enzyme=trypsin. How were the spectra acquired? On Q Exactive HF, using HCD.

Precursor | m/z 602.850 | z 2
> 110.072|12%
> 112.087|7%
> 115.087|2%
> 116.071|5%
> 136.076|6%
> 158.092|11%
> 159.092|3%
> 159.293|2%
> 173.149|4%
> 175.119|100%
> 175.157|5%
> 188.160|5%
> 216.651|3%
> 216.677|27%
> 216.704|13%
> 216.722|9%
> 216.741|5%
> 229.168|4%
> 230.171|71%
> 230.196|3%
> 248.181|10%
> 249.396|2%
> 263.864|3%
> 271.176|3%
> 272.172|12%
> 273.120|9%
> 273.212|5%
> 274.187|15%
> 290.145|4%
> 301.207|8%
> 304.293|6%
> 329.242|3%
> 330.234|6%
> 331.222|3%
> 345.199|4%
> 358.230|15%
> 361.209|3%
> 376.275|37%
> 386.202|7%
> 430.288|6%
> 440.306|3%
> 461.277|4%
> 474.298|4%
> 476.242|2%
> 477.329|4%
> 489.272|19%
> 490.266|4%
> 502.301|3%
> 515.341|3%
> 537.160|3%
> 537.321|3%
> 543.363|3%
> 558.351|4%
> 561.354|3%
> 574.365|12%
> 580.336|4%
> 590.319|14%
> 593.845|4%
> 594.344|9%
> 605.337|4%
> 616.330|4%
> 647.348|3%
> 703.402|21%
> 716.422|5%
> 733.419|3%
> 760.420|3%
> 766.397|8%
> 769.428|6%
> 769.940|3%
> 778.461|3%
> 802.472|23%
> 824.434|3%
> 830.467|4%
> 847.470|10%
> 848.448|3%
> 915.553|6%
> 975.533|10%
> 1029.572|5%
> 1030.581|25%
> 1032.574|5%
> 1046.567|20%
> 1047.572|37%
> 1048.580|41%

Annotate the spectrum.
R-NH3 immonium 112.087
y1-NH3 158.092
y1 175.119
tag ion 230.171
y2-NH3 273.120
y2 290.145
a1 330.234
b1 358.230
y3-NH3 386.202
a2 461.277
b2 489.272
y4 502.301
b3 590.319
p-H2O++ 593.845
p-NH3++ 594.344
b4 703.402
y6 716.422
b5 802.472
y7 847.470
b6 915.553
b7 1030.581

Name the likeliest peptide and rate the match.
[TMT6plex]-QMTLVLDR
Est. probability: 99%
Close rivals: nothing close

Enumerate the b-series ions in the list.
b1, b2, b3, b4, b5, b6 and b7.